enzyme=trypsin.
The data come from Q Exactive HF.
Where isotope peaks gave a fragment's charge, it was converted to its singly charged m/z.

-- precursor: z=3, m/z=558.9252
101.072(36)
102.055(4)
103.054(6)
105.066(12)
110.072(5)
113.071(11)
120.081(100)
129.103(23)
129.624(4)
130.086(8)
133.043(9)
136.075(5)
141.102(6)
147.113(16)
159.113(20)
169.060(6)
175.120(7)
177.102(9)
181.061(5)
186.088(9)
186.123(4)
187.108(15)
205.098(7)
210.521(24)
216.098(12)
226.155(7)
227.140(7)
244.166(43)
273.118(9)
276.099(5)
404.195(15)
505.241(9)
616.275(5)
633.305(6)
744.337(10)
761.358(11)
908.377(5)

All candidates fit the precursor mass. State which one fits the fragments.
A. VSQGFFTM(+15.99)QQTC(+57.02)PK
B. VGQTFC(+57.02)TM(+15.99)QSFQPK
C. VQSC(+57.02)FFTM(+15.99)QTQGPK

Choice A, VSQGFFTM(+15.99)QQTC(+57.02)PK. Count the b and y ions that match: 7 for A, 2 for B and 2 for C.

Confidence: 99%
Peaks accounted for: {"imm Q": 101.072, "imm F": 120.081, "y1-H2O": 129.103, "y1-NH3": 130.086, "imm C(cam)": 133.043, "y1": 147.113, "a2": 159.113, "int GF-CO": 177.102, "int QG": 186.088, "b2": 187.108, "int GF": 205.098, "int SQ": 216.098, "y2-H2O": 226.155, "y2-NH3": 227.140, "y2": 244.166, "int SQG": 273.118, "int M(+15.99)Q": 276.099, "y3": 404.195, "y4": 505.241, "y5-NH3": 616.275, "y5": 633.305, "y6-NH3": 744.337, "y6": 761.358}